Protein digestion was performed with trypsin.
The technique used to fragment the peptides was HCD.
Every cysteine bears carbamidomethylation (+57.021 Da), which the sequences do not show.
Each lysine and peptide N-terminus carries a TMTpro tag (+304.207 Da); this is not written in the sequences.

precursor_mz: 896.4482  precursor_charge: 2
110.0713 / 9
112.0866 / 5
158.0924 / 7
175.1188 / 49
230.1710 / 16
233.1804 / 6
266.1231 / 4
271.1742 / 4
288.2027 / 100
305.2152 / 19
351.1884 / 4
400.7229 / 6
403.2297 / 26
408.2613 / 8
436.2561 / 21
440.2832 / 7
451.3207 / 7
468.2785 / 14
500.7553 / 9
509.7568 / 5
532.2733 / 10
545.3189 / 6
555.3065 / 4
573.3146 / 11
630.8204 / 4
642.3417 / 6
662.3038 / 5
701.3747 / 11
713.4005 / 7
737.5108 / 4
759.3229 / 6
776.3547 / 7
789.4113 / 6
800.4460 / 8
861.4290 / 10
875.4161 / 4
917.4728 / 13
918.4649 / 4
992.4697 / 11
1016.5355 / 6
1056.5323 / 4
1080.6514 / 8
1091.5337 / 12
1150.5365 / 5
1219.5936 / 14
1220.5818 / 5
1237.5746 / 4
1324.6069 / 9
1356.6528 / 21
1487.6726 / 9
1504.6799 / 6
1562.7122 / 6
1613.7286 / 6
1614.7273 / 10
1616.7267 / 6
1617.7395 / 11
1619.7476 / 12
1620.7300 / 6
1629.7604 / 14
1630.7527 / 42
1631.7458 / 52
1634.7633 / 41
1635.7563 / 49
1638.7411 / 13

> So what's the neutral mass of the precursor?
By the relation M = (m/z − 1.00728) × 2, M is 1790.882 Da.

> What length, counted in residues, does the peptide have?
The peptide is 13 residues long.

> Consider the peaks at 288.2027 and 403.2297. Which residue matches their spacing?
Spacing 115.0270 -> aspartate (D), residue mass 115.0269.

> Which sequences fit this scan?
1. YSSFQVNGSDDIR (prob. 99%)

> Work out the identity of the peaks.
112.0866 [imm. R-NH3], 158.0924 [y1-NH3], 175.1188 [y1], 271.1742 [y2-NH3], 288.2027 [y2], 305.2152 [whole tag], 403.2297 [y3], 440.2832 [a1], 468.2785 [b1], 555.3065 [b2], 642.3417 [b3], 662.3038 [y6], 759.3229 [y7-NH3], 776.3547 [y7], 789.4113 [b4], 875.4161 [y8], 917.4728 [b5], 1016.5355 [b6], 1150.5365 [y10], 1237.5746 [y11], 1324.6069 [y12], 1487.6726 [b11-NH3], 1504.6799 [b11], 1617.7395 [b12]

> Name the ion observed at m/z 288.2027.
At m/z 288.2027: y2, corresponding to the last 2 residues (IR), charge 1+.

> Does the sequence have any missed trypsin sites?
The peptide contains none.

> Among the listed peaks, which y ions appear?
y1, y2, y3, y6, y7, y8, y10, y11 and y12.